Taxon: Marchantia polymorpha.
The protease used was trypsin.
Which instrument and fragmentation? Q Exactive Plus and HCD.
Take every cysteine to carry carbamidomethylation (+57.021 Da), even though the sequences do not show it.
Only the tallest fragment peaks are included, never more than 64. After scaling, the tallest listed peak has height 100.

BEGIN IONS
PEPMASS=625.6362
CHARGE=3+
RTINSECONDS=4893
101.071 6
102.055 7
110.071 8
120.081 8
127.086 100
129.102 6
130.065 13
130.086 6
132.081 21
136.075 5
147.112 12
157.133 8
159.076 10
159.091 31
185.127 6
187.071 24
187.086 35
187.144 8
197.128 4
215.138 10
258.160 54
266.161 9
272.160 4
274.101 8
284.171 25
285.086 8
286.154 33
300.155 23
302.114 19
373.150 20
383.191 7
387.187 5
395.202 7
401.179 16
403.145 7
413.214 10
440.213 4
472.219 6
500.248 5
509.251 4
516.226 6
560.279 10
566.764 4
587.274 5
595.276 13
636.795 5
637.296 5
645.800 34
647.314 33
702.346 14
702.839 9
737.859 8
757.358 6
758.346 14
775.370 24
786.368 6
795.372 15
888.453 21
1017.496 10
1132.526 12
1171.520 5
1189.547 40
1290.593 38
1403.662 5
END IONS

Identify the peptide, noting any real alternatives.
VWDALTGDELQSFEHK (confidence 0.99)

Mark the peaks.
101.071 immonium Q | 102.055 immonium E | 110.071 immonium H | 120.081 immonium F | 129.102 y1-H2O | 130.086 y1-NH3 | 147.112 y1 | 157.133 internal AL-CO | 159.076 internal TG | 159.091 immonium W | 185.127 internal AL | 187.071 internal DA | 187.144 internal LT-CO | 197.128 internal LT-H2O | 215.138 internal LT | 258.160 a2 | 266.161 y2-H2O | 272.160 internal LTG | 274.101 internal TGD | 284.171 y2 | 286.154 b2 | 300.155 internal DAL | 302.114 internal WD | 373.150 internal WDA | 387.187 internal LTGD | 395.202 y3-H2O | 401.179 b3 | 403.145 internal TGDE | 413.214 y3 | 472.219 b4 | 500.248 y8-H2O^2+ | 509.251 y8^2+ | 560.279 y4 | 566.764 y9^2+ | 595.276 y10^2+ | 636.795 y11-H2O^2+ | 637.296 y11-H2O^2+ iso1 | 645.800 y11^2+ | 647.314 y5 | 702.346 y12^2+ | 737.859 y13^2+ | 757.358 y6-H2O | 758.346 y6-NH3 | 775.370 y6 | 786.368 y14-H2O^2+ | 795.372 y14^2+ | 888.453 y7 | 1017.496 y8 | 1132.526 y9 | 1189.547 y10 | 1290.593 y11 | 1403.662 y12

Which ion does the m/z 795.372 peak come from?
The peak at m/z 795.372 is assigned to y14^2+, which represents the last 14 residues (DALTGDELQSFEHK), charge 2+.

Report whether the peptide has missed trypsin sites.
Zero missed sites.

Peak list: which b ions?
b2, b3 and b4.